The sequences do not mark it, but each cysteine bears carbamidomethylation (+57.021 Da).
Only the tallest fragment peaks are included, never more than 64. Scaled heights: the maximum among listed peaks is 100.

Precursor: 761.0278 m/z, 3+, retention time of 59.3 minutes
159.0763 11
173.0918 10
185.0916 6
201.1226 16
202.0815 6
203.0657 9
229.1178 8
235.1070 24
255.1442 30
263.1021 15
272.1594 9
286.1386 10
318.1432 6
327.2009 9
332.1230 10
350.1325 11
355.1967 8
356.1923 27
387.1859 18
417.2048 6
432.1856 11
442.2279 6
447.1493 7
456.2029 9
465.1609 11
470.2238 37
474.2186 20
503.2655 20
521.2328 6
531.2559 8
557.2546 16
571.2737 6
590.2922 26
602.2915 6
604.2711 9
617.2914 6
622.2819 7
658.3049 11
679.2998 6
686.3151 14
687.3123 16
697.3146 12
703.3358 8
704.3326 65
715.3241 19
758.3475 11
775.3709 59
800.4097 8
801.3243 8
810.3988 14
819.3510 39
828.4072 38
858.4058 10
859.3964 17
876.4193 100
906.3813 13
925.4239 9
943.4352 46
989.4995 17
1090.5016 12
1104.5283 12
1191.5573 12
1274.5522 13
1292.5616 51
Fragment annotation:
m/z 255.1442: y2 +VH
m/z 356.1923: y3 +T
m/z 503.2655: y4 +F
m/z 590.2922: y5 +S
m/z 704.3326: y6 +N
m/z 775.3709: y7 +A
m/z 876.4193: y8 +T
m/z 989.4995: y9 +I
m/z 1104.5283: y10 +D
m/z 1191.5573: y11 +S
m/z 159.0763: b2 +TG
m/z 272.1594: b3 +L
m/z 387.1859: b4 +D
m/z 474.2186: b5 +S
m/z 571.2737: b6 +P
m/z 658.3049: b7 +S
m/z 715.3241: b8 +G
m/z 828.4072: b9 +I
m/z 943.4352: b10 +D
m/z 1090.5016: b11 +F
m/z 1292.5616: b13 +SD
m/z 687.3123: y6-NH3
m/z 758.3475: y7-NH3
m/z 858.4058: y8-H2O
m/z 859.3964: y8-NH3
m/z 456.2029: b5-H2O
m/z 697.3146: b8-H2O
m/z 810.3988: b9-H2O
m/z 925.4239: b10-H2O
m/z 1274.5522: b13-H2O
m/z 800.4097: a9
m/z 173.0918: int. TA
m/z 185.0916: int. SP
m/z 201.1226: int. TV
m/z 202.0815: int. NS
m/z 203.0657: int. DS
m/z 229.1178: int. LD
m/z 235.1070: int. FS
m/z 263.1021: int. DF
m/z 286.1386: int. GLD
m/z 332.1230: int. DFS-H2O
m/z 350.1325: int. DFS
m/z 355.1967: int. PSGI
m/z 465.1609: int. DFSD
m/z 470.2238: int. PSGID
m/z 617.2914: int. PSGIDF
Top hit: TGLDSPSGIDFSDITANSFTVH
Chance of being right: 0.99
Molecular formula: C99H149N25O37
Theoretical neutral mass: 2280.0546 Da
Precursor error: +3.0 ppm
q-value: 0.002

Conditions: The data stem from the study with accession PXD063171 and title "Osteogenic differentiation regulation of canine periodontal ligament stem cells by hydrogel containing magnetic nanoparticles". Sampled organism(s): Canis lupus lupus. Protease for the digest: trypsin. Instrument = Q Exactive.